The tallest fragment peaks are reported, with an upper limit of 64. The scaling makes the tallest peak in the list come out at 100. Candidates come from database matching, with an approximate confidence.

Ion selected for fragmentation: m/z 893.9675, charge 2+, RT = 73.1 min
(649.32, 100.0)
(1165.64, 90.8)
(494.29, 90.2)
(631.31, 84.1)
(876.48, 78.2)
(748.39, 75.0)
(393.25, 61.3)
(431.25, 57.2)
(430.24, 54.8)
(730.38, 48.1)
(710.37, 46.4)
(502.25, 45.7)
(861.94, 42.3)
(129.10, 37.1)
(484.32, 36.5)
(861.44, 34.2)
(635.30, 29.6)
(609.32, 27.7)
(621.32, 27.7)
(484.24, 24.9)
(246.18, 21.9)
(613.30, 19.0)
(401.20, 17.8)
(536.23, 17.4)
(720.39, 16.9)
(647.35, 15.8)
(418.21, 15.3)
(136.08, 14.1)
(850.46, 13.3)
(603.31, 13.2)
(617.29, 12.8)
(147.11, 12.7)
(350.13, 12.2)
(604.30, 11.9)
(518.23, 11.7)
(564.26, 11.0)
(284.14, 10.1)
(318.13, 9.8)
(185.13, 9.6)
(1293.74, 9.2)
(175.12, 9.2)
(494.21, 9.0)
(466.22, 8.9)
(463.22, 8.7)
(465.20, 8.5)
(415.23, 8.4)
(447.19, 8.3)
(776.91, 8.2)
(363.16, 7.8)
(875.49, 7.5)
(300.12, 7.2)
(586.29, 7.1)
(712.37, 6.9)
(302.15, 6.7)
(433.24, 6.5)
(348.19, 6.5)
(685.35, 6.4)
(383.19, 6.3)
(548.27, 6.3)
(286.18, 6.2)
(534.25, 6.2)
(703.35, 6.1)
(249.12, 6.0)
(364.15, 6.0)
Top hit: YAAGMKPLTYLQFQR
Reliability: 90%
Modifications: none; Elemental formula: C83H127N21O21S; Calculated monoisotopic mass: 1785.9236 Da; Error: -1.8 ppm; Explained intensity: 9%; Neutral mass: 1785.920 Da; Stretches of unproven order: Y1-G4, P7-Q14
Peak identities: 1165.64 = y9, 136.08 = imm Y, 1293.74 = y10, 175.12 = y1, 494.21 = b5, 363.16 = b4

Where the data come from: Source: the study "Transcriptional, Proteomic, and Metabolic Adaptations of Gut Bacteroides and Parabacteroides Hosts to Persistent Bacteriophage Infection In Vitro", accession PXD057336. Protease: trypsin. Setup: Orbitrap Exploris 480, HCD.